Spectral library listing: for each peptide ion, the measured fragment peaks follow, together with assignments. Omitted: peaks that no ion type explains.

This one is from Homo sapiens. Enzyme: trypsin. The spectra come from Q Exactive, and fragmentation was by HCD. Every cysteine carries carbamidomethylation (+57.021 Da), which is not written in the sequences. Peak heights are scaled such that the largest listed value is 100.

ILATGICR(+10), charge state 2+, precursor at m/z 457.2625
1) 133.043 / 5 (immonium C(cam))
2) 185.127 / 18 (y1)
3) 199.180 / 76 (a2)
4) 227.175 / 27 (b2)
5) 272.159 / 5 (int(TGI))
6) 343.196 / 14 (int(LATG))
7) 345.158 / 12 (y2)
8) 616.310 / 30 (y5)
9) 687.346 / 100 (y6)
10) 800.430 / 16 (y7)
Assignment confidence: 99%

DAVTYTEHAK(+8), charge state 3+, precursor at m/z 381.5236
1) 110.072 / 32 (immonium H)
2) 136.076 / 60 (immonium Y)
3) 137.117 / 8 (y1-H2O)
4) 155.127 / 9 (y1)
5) 159.076 / 100 (a2)
6) 169.061 / 3 (b2-H2O)
7) 173.128 / 21 (int(VT-CO))
8) 181.109 / 5 (int(HA-CO))
9) 187.071 / 32 (b2)
10) 201.123 / 8 (int(VT))
11) 209.103 / 21 (int(HA))
12) 226.164 / 10 (y2)
13) 237.123 / 75 (int(TY-CO))
14) 249.098 / 6 (int(EH-H2O))
15) 265.118 / 6 (int(TY))
16) 267.108 / 7 (int(EH))
17) 338.145 / 5 (int(EHA))
18) 363.222 / 30 (y3)
19) 368.155 / 20 (int(TEH))
20) 439.194 / 10 (int(TEHA))
21) 492.264 / 9 (y4)
22) 593.313 / 45 (y5)
23) 756.375 / 20 (y6)
Assignment confidence: 99%

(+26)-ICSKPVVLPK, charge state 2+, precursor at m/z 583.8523
1) 112.112 / 10 (a1)
2) 129.102 / 97 (y1-H2O)
3) 130.086 / 19 (y1-NH3)
4) 133.043 / 11 (immonium C(cam))
5) 147.112 / 39 (y1)
6) 226.154 / 24 (y2-H2O)
7) 244.165 / 100 (y2)
8) 272.141 / 27 (a2)
9) 296.196 / 24 (int(PVV))
10) 300.137 / 26 (b2)
11) 357.247 / 10 (y3)
12) 409.282 / 14 (int(PVVL))
13) 652.440 / 18 (y6)
14) 810.448 / 17 (b7)
15) 867.557 / 10 (y8)
16) 923.525 / 9 (b8)
Assignment confidence: 90%

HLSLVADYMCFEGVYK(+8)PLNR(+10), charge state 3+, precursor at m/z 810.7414
1) 104.053 / 20 (immonium M)
2) 110.072 / 100 (immonium H)
3) 120.081 / 70 (immonium F)
4) 133.043 / 22 (immonium C(cam))
5) 136.076 / 82 (immonium Y)
6) 173.128 / 10 (int(LS-CO))
7) 185.127 / 25 (y1)
8) 201.123 / 21 (int(LS))
9) 223.155 / 78 (a2)
10) 251.150 / 83 (b2)
11) 286.138 / 9 (int(VAD))
12) 338.181 / 12 (b3)
13) 509.307 / 86 (y4)
14) 550.335 / 14 (b5)
15) 645.416 / 21 (y5)
16) 736.398 / 25 (b7)
17) 808.481 / 40 (y6)
18) 899.461 / 16 (b8)
19) 964.571 / 36 (y8)
20) 1030.499 / 12 (b9)
21) 1090.533 / 10 (y18^2)
22) 1093.612 / 20 (y9)
23) 1240.670 / 20 (y10)
24) 1400.705 / 17 (y11)
Assignment confidence: 99%

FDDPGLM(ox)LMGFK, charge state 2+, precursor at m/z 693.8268
1) 120.081 / 100 (immonium F)
2) 129.102 / 16 (y1-H2O)
3) 130.086 / 12 (y1-NH3)
4) 147.112 / 13 (y1)
5) 235.107 / 18 (a2)
6) 263.102 / 19 (b2)
7) 277.154 / 19 (y2-NH3)
8) 334.175 / 40 (y3-NH3)
9) 351.200 / 11 (y3)
10) 378.128 / 11 (b3)
11) 482.240 / 8 (y4)
12) 505.262 / 20 (y9^2)
13) 595.326 / 9 (y5)
14) 678.361 / 8 (y6-CH4SO)
15) 848.465 / 10 (y8-CH4SO)
16) 912.461 / 7 (y8)
17) 945.521 / 17 (y9-CH4SO)
18) 1009.520 / 12 (y9)
Assignment confidence: 98%